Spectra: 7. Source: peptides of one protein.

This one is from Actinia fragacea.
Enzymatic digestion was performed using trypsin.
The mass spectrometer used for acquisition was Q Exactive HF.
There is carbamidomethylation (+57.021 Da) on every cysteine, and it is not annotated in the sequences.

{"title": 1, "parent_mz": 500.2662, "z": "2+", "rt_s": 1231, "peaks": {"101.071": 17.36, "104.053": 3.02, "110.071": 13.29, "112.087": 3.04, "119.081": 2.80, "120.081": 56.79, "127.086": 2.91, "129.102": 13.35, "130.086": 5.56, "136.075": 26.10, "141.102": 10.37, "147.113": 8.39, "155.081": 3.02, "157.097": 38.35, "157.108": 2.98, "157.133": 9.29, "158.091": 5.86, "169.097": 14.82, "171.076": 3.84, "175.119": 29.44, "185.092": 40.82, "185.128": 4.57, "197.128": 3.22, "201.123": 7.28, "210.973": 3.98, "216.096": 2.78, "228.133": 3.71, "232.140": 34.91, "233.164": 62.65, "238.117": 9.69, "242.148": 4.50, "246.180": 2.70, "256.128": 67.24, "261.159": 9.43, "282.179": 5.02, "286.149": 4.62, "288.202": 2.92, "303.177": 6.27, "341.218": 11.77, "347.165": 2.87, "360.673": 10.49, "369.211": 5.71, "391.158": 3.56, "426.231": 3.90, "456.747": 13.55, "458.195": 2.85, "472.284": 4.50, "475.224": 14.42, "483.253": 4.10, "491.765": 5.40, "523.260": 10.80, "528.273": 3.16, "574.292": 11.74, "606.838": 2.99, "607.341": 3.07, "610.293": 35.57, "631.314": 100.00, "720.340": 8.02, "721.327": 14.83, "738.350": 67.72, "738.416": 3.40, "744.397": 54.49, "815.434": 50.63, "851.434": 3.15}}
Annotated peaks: [(175.12, "y1 +R"), (232.14, "y2 +G"), (347.17, "y3 +D"), (475.22, "y4 +Q"), (574.29, "y5 +V"), (631.31, "y6 +G"), (744.40, "y7 +L"), (815.43, "y8 +A"), (456.75, "y9++ +P"), (185.09, "b2 +SP"), (256.13, "b3 +A"), (369.21, "b4 +L"), (426.23, "b5 +G"), (157.11, "y1-H2O"), (158.09, "y1-NH3"), (458.20, "y4-NH3"), (238.12, "b3-H2O"), (157.10, "a2"), (228.13, "a3"), (341.22, "a4"), (141.10, "internal PA-CO"), (157.13, "internal AL-CO"), (169.10, "internal PA"), (185.13, "internal AL"), (242.15, "internal ALG"), (282.18, "internal PAL"), (101.07, "Imm-Q"), (112.09, "Imm-R-NH3")]
Proposed sequence: SPALGVQDGR
Probability: 0.99

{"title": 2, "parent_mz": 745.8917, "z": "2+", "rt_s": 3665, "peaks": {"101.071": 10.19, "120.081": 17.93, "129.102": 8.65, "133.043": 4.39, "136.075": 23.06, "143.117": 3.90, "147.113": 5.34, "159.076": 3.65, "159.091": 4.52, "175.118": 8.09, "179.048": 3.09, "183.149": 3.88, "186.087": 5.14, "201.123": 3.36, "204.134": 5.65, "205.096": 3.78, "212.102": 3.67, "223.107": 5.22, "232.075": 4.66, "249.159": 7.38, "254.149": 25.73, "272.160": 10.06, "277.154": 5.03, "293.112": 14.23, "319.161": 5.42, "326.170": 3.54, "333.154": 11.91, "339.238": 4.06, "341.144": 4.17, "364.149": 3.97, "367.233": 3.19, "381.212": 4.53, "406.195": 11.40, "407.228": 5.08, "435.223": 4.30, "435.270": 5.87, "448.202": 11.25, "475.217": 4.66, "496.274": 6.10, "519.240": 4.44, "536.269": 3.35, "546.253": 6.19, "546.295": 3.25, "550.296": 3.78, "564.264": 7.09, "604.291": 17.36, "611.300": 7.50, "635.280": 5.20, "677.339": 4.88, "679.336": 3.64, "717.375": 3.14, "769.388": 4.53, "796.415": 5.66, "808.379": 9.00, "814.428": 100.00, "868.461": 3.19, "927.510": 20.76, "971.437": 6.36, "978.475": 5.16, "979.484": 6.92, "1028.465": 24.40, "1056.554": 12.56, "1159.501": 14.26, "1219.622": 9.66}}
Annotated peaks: [(147.11, "y1 +K"), (204.13, "y2 +G"), (319.16, "y3 +D"), (448.20, "y4 +E"), (604.29, "y6 +GV"), (717.38, "y7 +I"), (814.43, "y8 +P"), (927.51, "y9 +I"), (1056.55, "y10 +E"), (1219.62, "y11 +Y"), (159.08, "b2 +AS"), (272.16, "b3 +L"), (435.22, "b4 +Y"), (564.26, "b5 +E"), (129.10, "y1-H2O"), (796.42, "y8-H2O"), (254.15, "b3-H2O"), (546.25, "b5-H2O"), (407.23, "a4"), (536.27, "a5"), (201.12, "internal SL"), (249.16, "internal LY-CO"), (277.15, "internal LY"), (293.11, "internal YE"), (367.23, "internal PIGV"), (406.20, "internal LYE"), (496.27, "internal PIGVE"), (611.30, "internal PIGVED"), (136.08, "Imm-Y")]
Proposed sequence: ASLYEIPIGVEDGK
Probability: 0.99

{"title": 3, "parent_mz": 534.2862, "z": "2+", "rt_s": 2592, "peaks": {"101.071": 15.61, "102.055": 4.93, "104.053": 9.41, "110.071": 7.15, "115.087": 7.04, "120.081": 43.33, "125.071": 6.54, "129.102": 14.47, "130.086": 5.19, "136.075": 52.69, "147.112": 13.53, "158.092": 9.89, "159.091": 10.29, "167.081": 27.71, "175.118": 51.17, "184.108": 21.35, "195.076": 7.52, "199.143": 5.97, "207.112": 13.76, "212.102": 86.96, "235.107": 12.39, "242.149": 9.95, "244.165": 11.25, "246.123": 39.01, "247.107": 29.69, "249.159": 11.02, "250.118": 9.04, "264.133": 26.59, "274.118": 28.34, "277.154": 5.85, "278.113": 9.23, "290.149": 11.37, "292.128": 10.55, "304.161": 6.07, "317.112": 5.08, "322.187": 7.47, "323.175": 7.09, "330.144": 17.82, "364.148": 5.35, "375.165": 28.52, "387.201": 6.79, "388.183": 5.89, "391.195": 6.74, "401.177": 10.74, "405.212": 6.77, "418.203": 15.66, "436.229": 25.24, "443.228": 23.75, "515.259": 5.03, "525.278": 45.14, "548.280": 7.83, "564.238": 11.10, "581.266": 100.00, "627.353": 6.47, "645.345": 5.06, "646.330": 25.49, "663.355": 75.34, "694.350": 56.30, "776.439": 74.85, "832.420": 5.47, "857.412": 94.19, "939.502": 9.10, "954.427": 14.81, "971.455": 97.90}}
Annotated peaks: [(175.12, "y1 +R"), (322.19, "y2 +F"), (436.23, "y3 +N"), (663.36, "y5 +QV"), (776.44, "y6 +I"), (939.50, "y7 +Y"), (292.13, "b2 +QY"), (405.21, "b3 +I"), (158.09, "y1-NH3"), (646.33, "y5-NH3"), (274.12, "b2-H2O"), (387.20, "b3-H2O"), (388.18, "b3-NH3"), (515.26, "b4-H2O"), (101.07, "a1"), (264.13, "a2"), (525.28, "precursor-H2O++"), (120.08, "Imm-F"), (136.08, "Imm-Y")]
Proposed sequence: QYIQVNFR
Probability: 0.99

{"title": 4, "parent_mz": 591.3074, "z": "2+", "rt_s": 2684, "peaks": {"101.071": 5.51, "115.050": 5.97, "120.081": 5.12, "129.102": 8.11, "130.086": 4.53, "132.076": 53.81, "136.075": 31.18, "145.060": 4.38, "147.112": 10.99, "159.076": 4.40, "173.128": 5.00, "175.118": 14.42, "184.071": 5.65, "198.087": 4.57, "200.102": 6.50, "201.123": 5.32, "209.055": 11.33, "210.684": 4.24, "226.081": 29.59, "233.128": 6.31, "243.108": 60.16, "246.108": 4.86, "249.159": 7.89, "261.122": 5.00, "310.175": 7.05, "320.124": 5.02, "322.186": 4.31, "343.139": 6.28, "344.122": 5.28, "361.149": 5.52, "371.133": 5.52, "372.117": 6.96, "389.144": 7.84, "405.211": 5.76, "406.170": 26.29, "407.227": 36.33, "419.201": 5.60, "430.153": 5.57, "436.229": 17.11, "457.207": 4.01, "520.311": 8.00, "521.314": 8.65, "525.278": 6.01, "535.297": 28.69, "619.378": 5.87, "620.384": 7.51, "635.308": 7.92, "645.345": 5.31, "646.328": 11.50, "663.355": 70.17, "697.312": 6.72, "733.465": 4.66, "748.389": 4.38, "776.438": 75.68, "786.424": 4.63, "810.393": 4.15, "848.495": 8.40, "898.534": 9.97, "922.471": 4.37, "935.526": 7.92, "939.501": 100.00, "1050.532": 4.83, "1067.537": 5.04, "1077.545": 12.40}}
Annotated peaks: [(175.12, "y1 +R"), (322.19, "y2 +F"), (436.23, "y3 +N"), (535.30, "y4 +V"), (663.36, "y5 +Q"), (776.44, "y6 +I"), (939.50, "y7 +Y"), (243.11, "b2 +NQ"), (406.17, "b3 +Y"), (419.20, "y3-NH3"), (646.33, "y5-NH3"), (922.47, "y7-NH3"), (1050.53, "y8-NH3"), (226.08, "b2-NH3"), (389.14, "b3-NH3"), (405.21, "internal QYI"), (101.07, "Imm-Q"), (120.08, "Imm-F"), (136.08, "Imm-Y")]
Proposed sequence: NQYIQVNFR
Probability: 0.99
Probably co-isolated: SGTSDIVLPYK, charge 2, m/z 590.32; its peaks: b2 145.06, y1 147.11, b3 246.11, y2 310.18, y3 407.23, y4 520.31, y5 619.38

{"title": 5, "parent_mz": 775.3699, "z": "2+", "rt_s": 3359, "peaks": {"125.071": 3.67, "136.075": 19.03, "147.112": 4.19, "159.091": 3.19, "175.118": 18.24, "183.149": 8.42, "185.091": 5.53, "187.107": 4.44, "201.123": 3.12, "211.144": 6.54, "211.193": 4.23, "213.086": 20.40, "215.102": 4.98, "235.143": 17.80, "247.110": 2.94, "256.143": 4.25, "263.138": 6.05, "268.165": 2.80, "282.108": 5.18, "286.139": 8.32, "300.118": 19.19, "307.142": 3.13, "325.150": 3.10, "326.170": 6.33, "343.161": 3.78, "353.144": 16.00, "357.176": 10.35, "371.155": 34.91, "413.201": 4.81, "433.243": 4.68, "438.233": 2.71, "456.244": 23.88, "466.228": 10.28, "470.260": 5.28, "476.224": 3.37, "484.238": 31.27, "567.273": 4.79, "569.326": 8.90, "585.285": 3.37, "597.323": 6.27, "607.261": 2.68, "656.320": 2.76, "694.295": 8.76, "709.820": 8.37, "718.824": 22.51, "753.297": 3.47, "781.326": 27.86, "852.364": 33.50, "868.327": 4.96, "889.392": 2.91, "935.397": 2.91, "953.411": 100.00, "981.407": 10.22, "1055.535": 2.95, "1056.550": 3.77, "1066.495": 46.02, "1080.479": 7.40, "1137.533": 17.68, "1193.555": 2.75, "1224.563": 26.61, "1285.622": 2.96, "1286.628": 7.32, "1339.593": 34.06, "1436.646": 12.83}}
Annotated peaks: [(175.12, "y1 +R"), (476.22, "y3 +WD"), (607.26, "y4 +M"), (694.30, "y5 +S"), (781.33, "y6 +S"), (852.36, "y7 +A"), (953.41, "y8 +T"), (1066.50, "y9 +I"), (1137.53, "y10 +A"), (1224.56, "y11 +S"), (1339.59, "y12 +D"), (1436.65, "y13 +P"), (718.82, "y13++"), (211.14, "b2 +IP"), (326.17, "b3 +D"), (413.20, "b4 +S"), (484.24, "b5 +A"), (597.32, "b6 +I"), (935.40, "y8-H2O"), (709.82, "y13-H2O++"), (466.23, "b5-H2O"), (183.15, "a2"), (456.24, "a5"), (569.33, "a6"), (185.09, "internal PD-CO"), (213.09, "internal PD"), (282.11, "internal PDS-H2O"), (300.12, "internal PDS"), (371.16, "internal PDSA"), (585.29, "internal PDSAIT"), (159.09, "Imm-W")]
Proposed sequence: IPDSAITASSMWDR
Probability: 0.99

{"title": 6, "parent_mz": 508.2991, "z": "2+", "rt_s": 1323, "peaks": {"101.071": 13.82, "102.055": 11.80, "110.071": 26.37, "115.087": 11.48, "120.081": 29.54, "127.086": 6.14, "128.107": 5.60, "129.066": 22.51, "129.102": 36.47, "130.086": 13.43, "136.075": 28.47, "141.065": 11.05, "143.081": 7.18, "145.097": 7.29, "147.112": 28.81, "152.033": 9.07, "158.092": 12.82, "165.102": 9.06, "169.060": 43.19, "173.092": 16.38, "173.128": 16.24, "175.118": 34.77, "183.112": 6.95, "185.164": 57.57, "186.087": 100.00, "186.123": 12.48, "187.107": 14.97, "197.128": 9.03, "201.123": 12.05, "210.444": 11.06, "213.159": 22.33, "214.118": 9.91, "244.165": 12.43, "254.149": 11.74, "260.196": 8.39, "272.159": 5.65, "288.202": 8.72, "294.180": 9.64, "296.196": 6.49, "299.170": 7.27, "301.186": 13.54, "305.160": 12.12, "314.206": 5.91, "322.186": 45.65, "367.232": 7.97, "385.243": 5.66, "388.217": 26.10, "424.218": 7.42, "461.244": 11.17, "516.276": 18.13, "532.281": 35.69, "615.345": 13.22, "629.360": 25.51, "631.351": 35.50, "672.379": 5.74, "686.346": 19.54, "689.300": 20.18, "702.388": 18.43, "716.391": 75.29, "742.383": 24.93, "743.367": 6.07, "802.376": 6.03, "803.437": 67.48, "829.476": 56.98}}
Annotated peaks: [(175.12, "y1 +R"), (461.24, "y4 +TQG"), (532.28, "y5 +A"), (631.35, "y6 +V"), (702.39, "y7 +A"), (803.44, "y8 +T"), (213.16, "b2 +LV"), (314.21, "b3 +T"), (385.24, "b4 +A"), (158.09, "y1-NH3"), (296.20, "b3-H2O"), (367.23, "b4-H2O"), (185.16, "a2"), (254.15, "internal VTA-H2O"), (272.16, "internal VTA"), (101.07, "Imm-Q")]
Proposed sequence: LVTAVATQGR
Probability: 0.99
Probably co-isolated: GQLSIQSGPK, charge 2, m/z 507.78; its peaks: y1 147.11, b2 186.09, y2 244.17, b3 299.17, y3 301.19, y4 388.22, y5 516.28, y6 629.36, y7 716.39, y8 829.48

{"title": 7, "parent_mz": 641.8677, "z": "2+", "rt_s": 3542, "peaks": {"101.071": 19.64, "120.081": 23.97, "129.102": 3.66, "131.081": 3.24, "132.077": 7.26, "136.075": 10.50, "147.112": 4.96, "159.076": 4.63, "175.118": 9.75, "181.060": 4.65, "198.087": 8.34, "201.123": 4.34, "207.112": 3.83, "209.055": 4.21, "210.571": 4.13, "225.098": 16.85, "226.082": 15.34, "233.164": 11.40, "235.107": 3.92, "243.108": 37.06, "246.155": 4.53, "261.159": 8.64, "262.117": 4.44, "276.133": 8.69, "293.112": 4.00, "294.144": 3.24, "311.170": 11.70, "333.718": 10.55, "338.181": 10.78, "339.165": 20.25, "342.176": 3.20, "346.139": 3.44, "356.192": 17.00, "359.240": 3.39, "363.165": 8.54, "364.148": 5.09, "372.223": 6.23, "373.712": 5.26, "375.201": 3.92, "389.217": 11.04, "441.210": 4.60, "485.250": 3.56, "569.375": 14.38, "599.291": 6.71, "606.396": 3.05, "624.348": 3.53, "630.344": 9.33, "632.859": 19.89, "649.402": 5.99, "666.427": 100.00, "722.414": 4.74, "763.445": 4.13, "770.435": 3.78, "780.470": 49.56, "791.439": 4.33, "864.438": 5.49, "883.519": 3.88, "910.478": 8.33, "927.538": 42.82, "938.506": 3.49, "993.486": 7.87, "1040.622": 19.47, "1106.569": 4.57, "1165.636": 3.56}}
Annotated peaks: [(175.12, "y1 +R"), (246.16, "y2 +A"), (359.24, "y3 +I"), (569.38, "y5 +PI"), (666.43, "y6 +P"), (333.72, "y6++"), (780.47, "y7 +N"), (927.54, "y8 +F"), (1040.62, "y9 +L"), (243.11, "b2 +QN"), (356.19, "b3 +L"), (649.40, "y6-NH3"), (763.45, "y7-NH3"), (225.10, "b2-H2O"), (226.08, "b2-NH3"), (338.18, "b3-H2O"), (339.17, "b3-NH3"), (485.25, "b4-H2O"), (599.29, "b5-H2O"), (101.07, "a1"), (632.86, "precursor-H2O++"), (233.16, "internal LF-CO"), (261.16, "internal LF"), (262.12, "internal FN"), (375.20, "internal NLF"), (120.08, "Imm-F")]
Proposed sequence: QNLFNPPIIAR
Probability: 0.99

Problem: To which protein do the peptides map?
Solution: Uncharacterized protein LOC116297801 (LOC116297801, A0A6P8I9V9, Actinia tenebrosa).